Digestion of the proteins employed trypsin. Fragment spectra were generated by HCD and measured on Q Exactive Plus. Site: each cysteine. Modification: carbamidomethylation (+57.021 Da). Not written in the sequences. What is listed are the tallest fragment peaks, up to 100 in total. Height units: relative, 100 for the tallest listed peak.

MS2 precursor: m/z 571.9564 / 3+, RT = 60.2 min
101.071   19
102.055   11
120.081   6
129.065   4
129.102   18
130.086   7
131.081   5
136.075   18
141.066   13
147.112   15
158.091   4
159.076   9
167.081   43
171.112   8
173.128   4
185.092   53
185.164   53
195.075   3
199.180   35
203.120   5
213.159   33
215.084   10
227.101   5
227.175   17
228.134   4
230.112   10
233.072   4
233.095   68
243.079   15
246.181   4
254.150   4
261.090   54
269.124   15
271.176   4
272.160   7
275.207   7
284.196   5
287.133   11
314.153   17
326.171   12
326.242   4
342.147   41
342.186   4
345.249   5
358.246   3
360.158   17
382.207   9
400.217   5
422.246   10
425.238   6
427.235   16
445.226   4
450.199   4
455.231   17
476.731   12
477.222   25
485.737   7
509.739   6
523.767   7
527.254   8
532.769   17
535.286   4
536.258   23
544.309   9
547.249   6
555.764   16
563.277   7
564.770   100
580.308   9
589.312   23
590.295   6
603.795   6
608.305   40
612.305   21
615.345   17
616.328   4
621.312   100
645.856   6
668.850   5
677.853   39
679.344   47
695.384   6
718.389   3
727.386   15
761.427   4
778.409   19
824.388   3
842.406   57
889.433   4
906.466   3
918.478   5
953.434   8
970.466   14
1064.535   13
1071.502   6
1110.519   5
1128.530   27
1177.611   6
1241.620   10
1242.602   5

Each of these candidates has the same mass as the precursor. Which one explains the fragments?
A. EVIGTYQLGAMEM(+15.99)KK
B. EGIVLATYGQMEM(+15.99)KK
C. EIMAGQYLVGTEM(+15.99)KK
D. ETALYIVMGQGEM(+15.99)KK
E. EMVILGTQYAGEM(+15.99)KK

The answer is E, EMVILGTQYAGEM(+15.99)KK. A count of matched b and y ions gives 3 for A, 3 for B, 3 for C, 4 for D and 18 for E.

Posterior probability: 0.99
Identified fragments: 101.07 (imm Q), 102.06 (a(1)), 129.07 (AG internal), 129.10 (y(1)-H2O), 130.09 (y(1)-NH3), 131.08 (GT-CO internal), 136.08 (imm Y), 141.07 (GT-H2O internal), 147.11 (y(1)), 159.08 (GT internal), 171.11 (LG internal), 185.16 (VI-CO internal), 199.18 (IL-CO internal), 213.16 (VI internal), 227.18 (IL internal), 230.11 (TQ internal), 233.10 (a(2)), 243.08 (b(2)-H2O), 254.15 (LGT-H2O internal), 261.09 (b(2)), 269.12 (GTQ-H2O internal), 272.16 (LGT internal), 275.21 (y(2)), 284.20 (ILG internal), 287.13 (GTQ internal), 326.24 (VIL internal), 342.15 (b(3)-H2O), 358.25 (y(3)-CH4SO), 360.16 (b(3)), 400.22 (LGTQ internal), 422.25 (y(3)), 450.20 (GTQY internal), 455.23 (b(4)-H2O), 476.73 (y(8)-H2O++), 477.22 (y(8)-NH3++), 485.74 (y(8)++), 527.25 (y(9)-H2O++), 532.77 (y(10)-CH4SO++), 536.26 (y(9)++), 544.31 (y(5)-CH4SO), 555.76 (y(10)-H2O++), 564.77 (y(10)++), 589.31 (y(11)-CH4SO++), 590.30 (y(5)-H2O), 608.31 (y(5)), 612.31 (y(11)-H2O++), 615.35 (y(6)-CH4SO), 621.31 (y(11)++), 645.86 (y(12)-CH4SO++), 668.85 (y(12)-H2O++), 677.85 (y(12)++), 679.34 (y(6)), 695.38 (y(13)-CH4SO++), 718.39 (y(13)-H2O++), 727.39 (y(13)++), 778.41 (y(7)-CH4SO), 824.39 (y(7)-H2O), 842.41 (y(7)), 906.47 (y(8)-CH4SO), 953.43 (y(8)-NH3), 970.47 (y(8)), 1064.54 (y(10)-CH4SO), 1071.50 (y(9)), 1110.52 (y(10)-H2O), 1128.53 (y(10)), 1177.61 (y(11)-CH4SO), 1241.62 (y(11))